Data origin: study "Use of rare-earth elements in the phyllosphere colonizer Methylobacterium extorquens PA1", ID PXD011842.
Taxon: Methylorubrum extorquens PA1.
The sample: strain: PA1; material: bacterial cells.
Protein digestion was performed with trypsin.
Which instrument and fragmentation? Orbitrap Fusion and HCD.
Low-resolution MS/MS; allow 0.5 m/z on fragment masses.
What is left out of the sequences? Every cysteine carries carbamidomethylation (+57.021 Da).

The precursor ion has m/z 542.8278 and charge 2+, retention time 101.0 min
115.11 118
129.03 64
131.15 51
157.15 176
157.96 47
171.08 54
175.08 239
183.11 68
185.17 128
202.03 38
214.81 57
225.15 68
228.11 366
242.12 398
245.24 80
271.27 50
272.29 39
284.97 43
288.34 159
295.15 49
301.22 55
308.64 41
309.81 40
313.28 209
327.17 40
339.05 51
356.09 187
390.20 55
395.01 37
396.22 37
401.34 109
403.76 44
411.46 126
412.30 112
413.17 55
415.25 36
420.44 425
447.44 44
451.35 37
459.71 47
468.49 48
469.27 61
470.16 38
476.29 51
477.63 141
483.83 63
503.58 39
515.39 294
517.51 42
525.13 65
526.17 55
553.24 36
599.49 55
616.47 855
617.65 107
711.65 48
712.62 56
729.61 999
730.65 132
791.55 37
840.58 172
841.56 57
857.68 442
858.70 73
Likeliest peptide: (+43.01)-ALQLTNILR (more likely than not)
Neutral mass: 1083.641 Da
Matched peaks:
b1: 115.11
y1-H2O: 157.15
y1: 175.08
b2: 228.11
y2-NH3: 271.27
y2: 288.34
b3: 356.09
y3: 401.34
y7-H2O++: 420.44
b4-H2O: 451.35
b4: 469.27
y4: 515.39
y5-NH3: 599.49
y5: 616.47
y5 13C: 617.65
y6-H2O: 711.65
y6: 729.61
y6 13C: 730.65
y7-NH3: 840.58
y7-NH3 13C: 841.56
y7: 857.68
y7 13C: 858.70